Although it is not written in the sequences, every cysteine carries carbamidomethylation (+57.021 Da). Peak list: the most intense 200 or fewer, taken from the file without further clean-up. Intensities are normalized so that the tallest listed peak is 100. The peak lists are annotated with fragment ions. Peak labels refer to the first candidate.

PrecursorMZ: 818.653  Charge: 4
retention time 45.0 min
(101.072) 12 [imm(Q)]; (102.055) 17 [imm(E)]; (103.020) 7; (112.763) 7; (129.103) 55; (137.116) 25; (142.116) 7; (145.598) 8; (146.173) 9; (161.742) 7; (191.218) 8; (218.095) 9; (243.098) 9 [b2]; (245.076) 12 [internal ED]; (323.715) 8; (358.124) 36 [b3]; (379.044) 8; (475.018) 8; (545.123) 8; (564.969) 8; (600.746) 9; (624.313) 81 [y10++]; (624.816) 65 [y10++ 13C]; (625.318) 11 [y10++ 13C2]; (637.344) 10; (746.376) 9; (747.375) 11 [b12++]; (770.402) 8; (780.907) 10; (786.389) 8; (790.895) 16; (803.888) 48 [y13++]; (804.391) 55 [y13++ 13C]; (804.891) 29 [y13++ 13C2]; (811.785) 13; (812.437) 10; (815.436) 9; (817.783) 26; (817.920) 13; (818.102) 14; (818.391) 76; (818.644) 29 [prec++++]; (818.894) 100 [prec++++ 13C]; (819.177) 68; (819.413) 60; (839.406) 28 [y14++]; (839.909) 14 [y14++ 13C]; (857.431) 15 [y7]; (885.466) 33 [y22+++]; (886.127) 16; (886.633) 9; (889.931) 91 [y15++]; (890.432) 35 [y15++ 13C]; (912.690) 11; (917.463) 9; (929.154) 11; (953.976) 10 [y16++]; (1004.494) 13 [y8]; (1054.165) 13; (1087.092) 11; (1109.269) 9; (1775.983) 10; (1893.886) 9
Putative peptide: (ac)-AEDMETKIKNYKTAPFDSRFPNQNQTR (0.90)
Chemical formula: C141H219N41O47S
Protein match: Cytochrome c oxidase subunit 6B1 (COX6B1, P14854)
Taxon: Homo sapiens
Observed mass: 3270.583 Da
Residues whose order the peaks leave open: A1-E2, M4-E5, T6-Y11, P15-D17, S18-R19, P21-R27

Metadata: Sample organism: Homo sapiens. Experimental condition: strain: MCF-7; material: cell lysate; method: SILAC, Q Exactive; silac pair: MCF-7 vs MCF-7 control. Proteolytic enzyme: trypsin. The technique used to fragment the peptides was HCD.